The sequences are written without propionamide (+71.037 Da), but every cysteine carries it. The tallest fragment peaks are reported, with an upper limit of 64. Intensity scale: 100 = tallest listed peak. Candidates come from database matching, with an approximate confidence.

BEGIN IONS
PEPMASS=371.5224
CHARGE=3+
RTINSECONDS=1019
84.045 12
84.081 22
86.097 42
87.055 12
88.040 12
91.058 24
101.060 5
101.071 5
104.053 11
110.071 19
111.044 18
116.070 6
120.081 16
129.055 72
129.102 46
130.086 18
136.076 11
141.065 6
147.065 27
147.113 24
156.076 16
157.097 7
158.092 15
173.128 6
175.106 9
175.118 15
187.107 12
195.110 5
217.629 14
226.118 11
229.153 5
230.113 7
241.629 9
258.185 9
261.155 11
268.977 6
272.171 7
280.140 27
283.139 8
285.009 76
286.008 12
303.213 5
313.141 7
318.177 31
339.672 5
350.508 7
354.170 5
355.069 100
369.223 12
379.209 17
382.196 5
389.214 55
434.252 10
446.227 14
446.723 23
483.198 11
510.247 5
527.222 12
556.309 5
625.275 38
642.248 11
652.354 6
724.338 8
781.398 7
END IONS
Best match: AAHVMDVAGNK
Estimated confidence: 99%
Mods: none
Intensity explained: 34%
Taxon: Bos taurus
Measured neutral mass: 1111.545 Da
Residues whose order the peaks leave open: A1-H3
Fragment matches:
- y1, 147.11
- y2, 261.16
- y3, 318.18
- y4, 389.21
- y4++, 195.11
- b3, 280.14
- b4, 379.21
- b5, 510.25
- b6, 625.28
- b6++, 313.14
- b7, 724.34
- y1-H2O, 129.10
- y1-NH3, 130.09
- HVMD internal, 483.20
- immonium K-NH3, 84.08
- immonium N, 87.06
- immonium D, 88.04
- immonium M, 104.05
- immonium H, 110.07

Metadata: organism=Bos taurus. The sample: strain: German Holstein; material: kidney cortex and medulla; medium: total mixed ration, 15% crude protein. Peptides were generated by digestion with trypsin. Source instrument: Q Exactive HF.